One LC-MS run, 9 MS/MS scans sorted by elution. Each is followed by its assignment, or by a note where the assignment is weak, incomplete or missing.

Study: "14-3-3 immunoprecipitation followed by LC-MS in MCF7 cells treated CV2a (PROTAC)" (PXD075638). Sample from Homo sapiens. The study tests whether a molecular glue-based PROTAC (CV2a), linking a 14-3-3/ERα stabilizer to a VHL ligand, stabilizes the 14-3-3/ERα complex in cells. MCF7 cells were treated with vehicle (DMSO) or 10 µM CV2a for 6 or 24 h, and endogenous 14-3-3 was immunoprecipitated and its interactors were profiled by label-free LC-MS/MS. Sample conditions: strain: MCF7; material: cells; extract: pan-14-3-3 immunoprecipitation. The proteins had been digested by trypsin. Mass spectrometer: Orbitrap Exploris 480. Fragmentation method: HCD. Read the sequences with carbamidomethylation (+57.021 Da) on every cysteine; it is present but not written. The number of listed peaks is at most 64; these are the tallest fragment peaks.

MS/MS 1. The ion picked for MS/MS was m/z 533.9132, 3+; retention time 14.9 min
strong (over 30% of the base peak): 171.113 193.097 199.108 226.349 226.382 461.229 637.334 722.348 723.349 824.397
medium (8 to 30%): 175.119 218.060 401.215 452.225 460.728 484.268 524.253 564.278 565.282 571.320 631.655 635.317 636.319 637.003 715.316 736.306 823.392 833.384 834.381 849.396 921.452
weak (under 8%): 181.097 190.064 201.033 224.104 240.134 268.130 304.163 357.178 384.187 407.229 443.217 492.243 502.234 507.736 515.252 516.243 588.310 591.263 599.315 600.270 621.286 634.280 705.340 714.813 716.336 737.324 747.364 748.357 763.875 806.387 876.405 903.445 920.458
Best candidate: AVTEQ(deam)GHELSNEER
Confidence in the match: 0.70
Annotated peaks:
ion	m/z
b2	171.113
y1	175.119
y2	304.163
y10-H2O^2	591.263
y10^2	600.270
y5	634.280
y12^2	715.316
y6	747.364
y7	876.405

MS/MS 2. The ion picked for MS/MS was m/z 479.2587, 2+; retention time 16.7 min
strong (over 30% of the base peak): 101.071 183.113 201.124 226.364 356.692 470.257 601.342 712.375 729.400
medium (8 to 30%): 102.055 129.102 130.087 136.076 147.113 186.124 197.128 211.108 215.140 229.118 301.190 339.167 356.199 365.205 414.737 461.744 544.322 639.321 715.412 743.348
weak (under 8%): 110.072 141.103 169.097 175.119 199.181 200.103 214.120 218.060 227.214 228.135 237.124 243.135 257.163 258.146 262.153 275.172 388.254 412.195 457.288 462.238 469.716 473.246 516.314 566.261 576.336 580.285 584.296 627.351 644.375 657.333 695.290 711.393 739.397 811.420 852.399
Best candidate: EVQGSRPGK
Confidence in the match: 0.99
PTMs: none
Error: -1.1 ppm
Annotated peaks:
ion	m/z
immonium Q	101.071
a1	102.055
y1-H2O	129.102
y1-NH3	130.087
y1	147.113
y2-H2O	186.124
a2	201.124
b2-H2O	211.108
int VQ	228.135
b2	229.118
y3	301.190
b3-H2O	339.167
y7-H2O^2	356.199
y7-NH3^2	356.692
y7^2	365.205
y8^2	414.737
y4	457.288
p-H2O^2	470.257
y5	544.322
y6	601.342
b6-H2O	639.321
b6	657.333
y7-H2O	711.393
y7-NH3	712.375
y7	729.400

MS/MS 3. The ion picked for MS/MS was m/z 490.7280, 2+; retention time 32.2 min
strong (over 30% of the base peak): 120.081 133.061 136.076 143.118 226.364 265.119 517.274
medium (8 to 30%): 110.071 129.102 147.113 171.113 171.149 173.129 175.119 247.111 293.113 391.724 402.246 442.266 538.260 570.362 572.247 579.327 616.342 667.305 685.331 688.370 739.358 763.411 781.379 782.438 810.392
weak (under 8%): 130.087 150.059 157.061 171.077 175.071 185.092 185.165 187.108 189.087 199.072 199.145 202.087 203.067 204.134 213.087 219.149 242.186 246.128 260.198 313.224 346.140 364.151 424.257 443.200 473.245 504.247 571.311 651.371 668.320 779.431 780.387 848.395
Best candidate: ASFHELYN
Confidence in the match: 0.45
Annotated peaks:
ion	m/z
immonium H	110.071
immonium F	120.081
y1	133.061
immonium Y	136.076
b4	443.200
b5	572.247
b6	685.331
b7	848.395

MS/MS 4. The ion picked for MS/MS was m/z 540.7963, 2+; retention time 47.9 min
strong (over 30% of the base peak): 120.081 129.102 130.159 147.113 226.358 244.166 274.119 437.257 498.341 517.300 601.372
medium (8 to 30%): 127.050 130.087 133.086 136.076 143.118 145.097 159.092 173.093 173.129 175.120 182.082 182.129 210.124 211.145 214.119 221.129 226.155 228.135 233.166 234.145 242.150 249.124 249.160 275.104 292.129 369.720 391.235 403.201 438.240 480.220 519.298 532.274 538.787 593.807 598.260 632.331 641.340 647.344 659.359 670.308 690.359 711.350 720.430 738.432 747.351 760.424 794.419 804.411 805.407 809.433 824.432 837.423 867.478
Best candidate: (carb)-GLEHPLFPK
Confidence in the match: 0.80
Annotated peaks:
ion	m/z
immonium F	120.081
y1-H2O	129.102
y1-NH3	130.087
y1	147.113
b2	214.119
y2-H2O	226.155
y2	244.166
y6^2	369.720
y3	391.235
b4	480.220
y5	601.372
b6	690.359
y6	738.432
a7	809.433
b7	837.423
y7	867.478

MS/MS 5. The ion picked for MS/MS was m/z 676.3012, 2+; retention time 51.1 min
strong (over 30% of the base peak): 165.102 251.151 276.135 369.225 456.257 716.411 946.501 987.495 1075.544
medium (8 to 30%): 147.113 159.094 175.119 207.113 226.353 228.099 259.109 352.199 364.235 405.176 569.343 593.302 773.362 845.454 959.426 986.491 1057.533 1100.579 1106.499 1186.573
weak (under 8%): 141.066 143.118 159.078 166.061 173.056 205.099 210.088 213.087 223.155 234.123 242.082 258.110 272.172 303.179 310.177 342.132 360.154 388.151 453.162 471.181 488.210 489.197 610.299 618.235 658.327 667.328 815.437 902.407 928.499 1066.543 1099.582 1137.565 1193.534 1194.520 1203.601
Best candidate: GTSFGEYGGWYK
Confidence in the match: 0.90
PTMs: none
Error: -0.2 ppm
Annotated peaks:
ion	m/z
b2-H2O	141.066
y1	147.113
b2	159.078
immonium W	159.094
b3-H2O	228.099
y2	310.177
y5	610.299
y6	773.362
y7	902.407
y8	959.426
y9	1106.499
y10	1193.534

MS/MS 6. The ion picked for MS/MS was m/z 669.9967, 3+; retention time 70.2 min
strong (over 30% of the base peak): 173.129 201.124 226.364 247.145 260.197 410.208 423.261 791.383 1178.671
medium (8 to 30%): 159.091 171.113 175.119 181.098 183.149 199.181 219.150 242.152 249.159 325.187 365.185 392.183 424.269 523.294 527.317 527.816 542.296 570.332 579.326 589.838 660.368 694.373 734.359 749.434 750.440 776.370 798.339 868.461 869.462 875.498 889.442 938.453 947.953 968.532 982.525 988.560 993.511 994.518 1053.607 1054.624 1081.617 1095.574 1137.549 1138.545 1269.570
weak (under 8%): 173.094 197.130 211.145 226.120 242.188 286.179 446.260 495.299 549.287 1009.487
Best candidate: ILNSNPVMEAFGNACTLR selected as M+1
Confidence in the match: 0.90
PTMs: only the fixed ones
Annotated peaks:
ion	m/z
y1	175.119
a2	199.181
b5	542.296
y4	549.287
y6	734.359
y7	791.383
b8	869.462
y8	938.453
y9	1009.487
y10	1138.545
y11	1269.570

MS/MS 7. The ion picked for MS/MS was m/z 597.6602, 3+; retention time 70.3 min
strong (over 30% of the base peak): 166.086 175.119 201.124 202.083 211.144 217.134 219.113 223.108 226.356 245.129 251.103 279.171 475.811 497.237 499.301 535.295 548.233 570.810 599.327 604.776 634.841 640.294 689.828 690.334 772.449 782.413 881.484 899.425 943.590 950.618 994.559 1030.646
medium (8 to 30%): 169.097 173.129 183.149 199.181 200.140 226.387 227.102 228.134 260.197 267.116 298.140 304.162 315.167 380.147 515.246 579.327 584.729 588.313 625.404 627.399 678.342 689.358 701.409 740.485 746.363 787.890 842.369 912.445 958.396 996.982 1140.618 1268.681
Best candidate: APPRPGPVPEAAQPFLF
Confidence in the match: 0.85
PTMs: none
Error: +4.0 ppm
Annotated peaks:
ion	m/z
y1	166.086
b2	169.097
y2	279.171
b11^2	535.295
b12^2	570.810
b13^2	634.841
b8	772.449
b12	1140.618
b13	1268.681

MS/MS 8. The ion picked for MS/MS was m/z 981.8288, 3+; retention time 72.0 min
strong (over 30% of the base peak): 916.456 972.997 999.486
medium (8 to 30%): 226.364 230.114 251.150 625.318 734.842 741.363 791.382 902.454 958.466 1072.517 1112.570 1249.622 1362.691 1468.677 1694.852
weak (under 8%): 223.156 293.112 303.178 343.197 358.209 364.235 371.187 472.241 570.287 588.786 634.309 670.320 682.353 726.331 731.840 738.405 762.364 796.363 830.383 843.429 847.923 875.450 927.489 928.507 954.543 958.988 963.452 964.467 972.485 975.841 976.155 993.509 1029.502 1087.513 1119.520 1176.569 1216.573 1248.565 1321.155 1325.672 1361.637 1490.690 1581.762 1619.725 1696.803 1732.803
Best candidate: unidentified

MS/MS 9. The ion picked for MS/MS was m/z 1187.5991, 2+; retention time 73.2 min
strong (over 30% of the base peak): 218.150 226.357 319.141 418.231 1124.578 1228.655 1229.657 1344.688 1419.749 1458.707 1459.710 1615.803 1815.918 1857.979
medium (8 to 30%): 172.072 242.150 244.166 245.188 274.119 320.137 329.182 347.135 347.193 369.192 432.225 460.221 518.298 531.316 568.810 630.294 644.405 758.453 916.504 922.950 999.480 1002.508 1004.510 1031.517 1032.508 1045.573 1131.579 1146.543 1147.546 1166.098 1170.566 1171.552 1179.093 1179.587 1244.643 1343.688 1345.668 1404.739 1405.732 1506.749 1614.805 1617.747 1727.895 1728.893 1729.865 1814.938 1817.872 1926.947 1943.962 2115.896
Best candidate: NGFIQSLK(fo)DDPSQSANLLAEAK
Confidence in the match: 0.90
PTMs: formylation on K8
Error: +1.0 ppm
Annotated peaks:
ion	m/z
b2	172.072
y2	218.150
b3	319.141
y3-H2O	329.182
y3	347.193
y4	418.231
b4	432.225
y5	531.316
b6-NH3	630.294
y6	644.405
y7	758.453
b8	916.504
b9	1031.517
b10	1146.543
b10 M+1	1147.546
p-NH3^2	1179.093
p-NH3^2 M+1	1179.587
y12	1228.655
y12 M+1	1229.657
y13	1343.688
b13	1458.707
b13 M+1	1459.710
y15	1614.805
y15 M+1	1615.803
y16	1727.895
y16 M+1	1728.893
y17	1814.938